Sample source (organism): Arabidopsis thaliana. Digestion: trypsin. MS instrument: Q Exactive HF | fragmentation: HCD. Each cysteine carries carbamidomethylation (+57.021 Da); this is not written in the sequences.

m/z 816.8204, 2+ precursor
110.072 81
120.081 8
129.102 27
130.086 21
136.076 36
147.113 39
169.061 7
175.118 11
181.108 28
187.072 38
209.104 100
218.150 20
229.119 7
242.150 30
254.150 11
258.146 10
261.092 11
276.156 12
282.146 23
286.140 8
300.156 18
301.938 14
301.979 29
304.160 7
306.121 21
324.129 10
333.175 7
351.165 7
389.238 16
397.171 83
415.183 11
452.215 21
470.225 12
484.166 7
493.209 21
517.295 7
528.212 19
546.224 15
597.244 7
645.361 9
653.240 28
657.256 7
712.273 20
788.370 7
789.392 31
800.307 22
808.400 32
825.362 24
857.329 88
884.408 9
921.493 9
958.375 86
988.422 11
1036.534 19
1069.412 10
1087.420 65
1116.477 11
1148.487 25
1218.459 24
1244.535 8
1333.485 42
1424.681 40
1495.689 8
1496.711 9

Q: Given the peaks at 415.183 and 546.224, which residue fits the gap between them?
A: A difference of 131.041 is observed; it matches methionine (M), residue mass 131.040.

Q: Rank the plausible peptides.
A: {"EGLDMETGFCCDAK": "firm, 99%"}

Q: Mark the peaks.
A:
147.113,y1
218.150,y2
333.175,y3
493.209,y4
653.240,y5
800.307,y6
857.329,y7
958.375,y8
1087.420,y9
1218.459,y10
1333.485,y11
187.072,b2
300.156,b3
415.183,b4
546.224,b5
129.102,y1-H2O
130.086,y1-NH3
1069.412,y9-H2O
169.061,b2-H2O
282.146,b3-H2O
397.171,b4-H2O
528.212,b5-H2O
657.256,b6-H2O
229.119,internal LD
261.092,internal ME
286.140,internal GLD
120.081,imm(F)